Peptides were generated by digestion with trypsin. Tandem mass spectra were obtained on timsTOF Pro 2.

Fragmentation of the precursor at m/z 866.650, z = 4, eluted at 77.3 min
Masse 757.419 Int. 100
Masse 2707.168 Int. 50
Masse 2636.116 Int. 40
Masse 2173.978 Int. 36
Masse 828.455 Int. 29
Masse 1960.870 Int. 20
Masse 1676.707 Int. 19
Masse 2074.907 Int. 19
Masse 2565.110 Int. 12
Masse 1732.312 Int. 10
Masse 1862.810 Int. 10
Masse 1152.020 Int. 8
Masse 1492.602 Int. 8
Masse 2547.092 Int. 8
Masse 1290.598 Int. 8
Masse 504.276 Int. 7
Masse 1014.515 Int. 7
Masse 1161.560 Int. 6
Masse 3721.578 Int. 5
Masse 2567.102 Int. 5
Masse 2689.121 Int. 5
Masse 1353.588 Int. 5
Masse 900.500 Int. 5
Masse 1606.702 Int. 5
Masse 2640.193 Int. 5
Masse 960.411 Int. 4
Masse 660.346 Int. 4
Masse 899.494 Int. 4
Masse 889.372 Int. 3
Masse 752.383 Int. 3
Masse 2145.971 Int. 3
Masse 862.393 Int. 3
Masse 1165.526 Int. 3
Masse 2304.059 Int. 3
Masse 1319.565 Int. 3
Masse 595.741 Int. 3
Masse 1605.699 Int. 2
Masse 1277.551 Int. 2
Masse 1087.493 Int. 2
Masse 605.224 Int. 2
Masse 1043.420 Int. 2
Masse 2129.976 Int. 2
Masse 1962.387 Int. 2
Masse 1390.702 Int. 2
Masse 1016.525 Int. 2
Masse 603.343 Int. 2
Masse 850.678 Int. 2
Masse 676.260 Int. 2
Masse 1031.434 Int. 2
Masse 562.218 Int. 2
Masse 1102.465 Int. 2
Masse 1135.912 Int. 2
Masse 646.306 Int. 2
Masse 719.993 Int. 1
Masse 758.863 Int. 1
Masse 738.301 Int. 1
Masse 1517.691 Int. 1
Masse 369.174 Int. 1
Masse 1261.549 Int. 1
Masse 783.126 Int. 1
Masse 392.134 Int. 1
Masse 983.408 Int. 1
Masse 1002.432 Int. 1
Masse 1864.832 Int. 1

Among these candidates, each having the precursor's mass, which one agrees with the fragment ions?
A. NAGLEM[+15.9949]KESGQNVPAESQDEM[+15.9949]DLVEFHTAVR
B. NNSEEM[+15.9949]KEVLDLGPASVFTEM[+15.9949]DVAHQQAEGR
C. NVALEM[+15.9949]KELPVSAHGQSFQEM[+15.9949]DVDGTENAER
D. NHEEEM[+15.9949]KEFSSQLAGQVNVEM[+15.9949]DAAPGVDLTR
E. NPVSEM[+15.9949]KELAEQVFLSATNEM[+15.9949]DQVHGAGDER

D; NHEEEM[+15.9949]KEFSSQLAGQVNVEM[+15.9949]DAAPGVDLTR. Tally of matched b and y ions: 1 for A, 0 for B, 0 for C, 21 for D and 0 for E.

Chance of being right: 99%
Matched peaks:
  369.174 internal PGVD
  504.276 y4
  595.741 b9 2+
  603.343 y5
  757.419 y7
  828.455 y8
  862.393 prec-NH3 4+
  899.494 y9
  1014.515 y10
  1043.420 b8
  1087.493 b19 2+
  1152.020 b20 2+
  1161.560 y11
  1290.598 y12
  1492.602 b12
  1605.699 b13
  1606.702 b13 M+1
  1676.707 b14
  1960.870 b17
  2074.907 b18
  2145.971 a19
  2173.978 b19
  2547.092 b22-H2O
  2565.110 b22
  2636.116 b23
  2689.121 b24-H2O
  2707.168 b24